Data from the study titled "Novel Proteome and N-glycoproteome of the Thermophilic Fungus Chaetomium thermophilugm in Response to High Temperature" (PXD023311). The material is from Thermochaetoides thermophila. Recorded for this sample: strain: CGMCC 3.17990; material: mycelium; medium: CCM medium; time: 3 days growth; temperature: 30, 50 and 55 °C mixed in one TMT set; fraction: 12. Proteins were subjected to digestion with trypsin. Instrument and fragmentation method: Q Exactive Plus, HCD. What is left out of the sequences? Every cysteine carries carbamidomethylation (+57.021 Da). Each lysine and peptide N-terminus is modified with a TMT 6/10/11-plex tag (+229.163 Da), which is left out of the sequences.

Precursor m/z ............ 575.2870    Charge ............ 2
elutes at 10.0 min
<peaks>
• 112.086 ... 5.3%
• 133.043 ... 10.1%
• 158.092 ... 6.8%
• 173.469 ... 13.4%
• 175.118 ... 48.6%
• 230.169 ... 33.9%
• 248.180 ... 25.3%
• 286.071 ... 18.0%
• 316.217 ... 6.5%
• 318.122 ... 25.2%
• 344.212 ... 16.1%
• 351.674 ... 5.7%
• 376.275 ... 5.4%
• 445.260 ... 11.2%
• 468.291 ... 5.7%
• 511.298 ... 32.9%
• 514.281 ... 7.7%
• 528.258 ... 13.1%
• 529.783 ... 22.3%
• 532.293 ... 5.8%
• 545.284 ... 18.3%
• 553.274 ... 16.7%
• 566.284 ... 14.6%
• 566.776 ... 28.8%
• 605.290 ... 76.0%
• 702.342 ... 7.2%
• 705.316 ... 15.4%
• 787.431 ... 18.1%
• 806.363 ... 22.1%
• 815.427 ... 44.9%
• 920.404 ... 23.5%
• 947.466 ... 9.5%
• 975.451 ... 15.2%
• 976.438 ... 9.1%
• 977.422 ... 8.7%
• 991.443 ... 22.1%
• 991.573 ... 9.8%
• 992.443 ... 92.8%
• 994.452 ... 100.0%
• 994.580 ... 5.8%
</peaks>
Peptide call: NTCPICR 60% / NTCPLCR 35%
Mass alone cannot separate the I and L versions.
Observed mass: 1148.559 Da
Marked peaks (best match):
112.086	imm(R-NH3)
133.043	imm(C(cam))
158.092	y1-NH3
175.118	y1
230.169	whole tag
316.217	a1
318.122	y2-NH3
344.212	b1
445.260	b2
528.258	y4-NH3
545.284	y4
566.284	precursor-H2O++
566.776	precursor-NH3++
605.290	b3
702.342	b4
705.316	y5
787.431	a5
806.363	y6
815.427	b5
947.466	a6
975.451	b6